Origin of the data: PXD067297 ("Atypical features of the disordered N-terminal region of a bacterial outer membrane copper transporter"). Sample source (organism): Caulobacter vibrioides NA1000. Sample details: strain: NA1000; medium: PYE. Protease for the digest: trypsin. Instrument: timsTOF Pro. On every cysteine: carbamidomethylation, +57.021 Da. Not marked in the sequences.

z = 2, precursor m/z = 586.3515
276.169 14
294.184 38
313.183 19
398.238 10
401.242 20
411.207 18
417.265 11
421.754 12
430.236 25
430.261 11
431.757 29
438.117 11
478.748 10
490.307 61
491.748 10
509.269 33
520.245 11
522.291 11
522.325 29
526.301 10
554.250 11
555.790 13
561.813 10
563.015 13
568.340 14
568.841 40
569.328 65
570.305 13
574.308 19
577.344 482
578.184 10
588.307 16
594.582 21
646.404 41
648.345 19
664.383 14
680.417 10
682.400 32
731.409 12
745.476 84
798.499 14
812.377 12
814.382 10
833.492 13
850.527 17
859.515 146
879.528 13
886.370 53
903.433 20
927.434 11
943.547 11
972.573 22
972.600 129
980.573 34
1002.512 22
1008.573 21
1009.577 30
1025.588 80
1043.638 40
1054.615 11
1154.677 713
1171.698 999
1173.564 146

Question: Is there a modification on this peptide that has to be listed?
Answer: No, none to report.

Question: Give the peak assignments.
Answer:
- y(2) +FK, 294.18
- y(4) +PV, 490.31
- y(5) +R, 646.40
- y(6) +V, 745.48
- y(7) +N, 859.52
- y(7)++, 430.26
- y(8) +L, 972.60
- y(9) +A, 1043.64
- y(9)++, 522.33
- b(3) +QAL, 313.18
- b(5) +NV, 526.30
- b(6) +R, 682.40
- b(9) +PVF, 1025.59
- y(2)-H2O, 276.17
- y(7)-NH3++, 421.75
- b(5)-NH3, 509.27
- b(6)-H2O, 664.38
- b(9)-NH3, 1008.57
- precursor-H2O++, 577.34
- precursor, 1171.70
- internal-ALNV, 398.24

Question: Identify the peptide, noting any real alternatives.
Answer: QALNVRPVFK
Reliability: very strong, 99%

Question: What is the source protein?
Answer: Carbamoyl phosphate synthase large chain (carB, Q9A4D6), residues 520 to 529.

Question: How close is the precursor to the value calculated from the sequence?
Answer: The theoretical m/z is 586.3509, which gives an error of +1.0 ppm.

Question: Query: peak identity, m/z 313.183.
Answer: Peak at m/z 313.183, assigned b(3): the first 3 residues (QAL), charge 1+.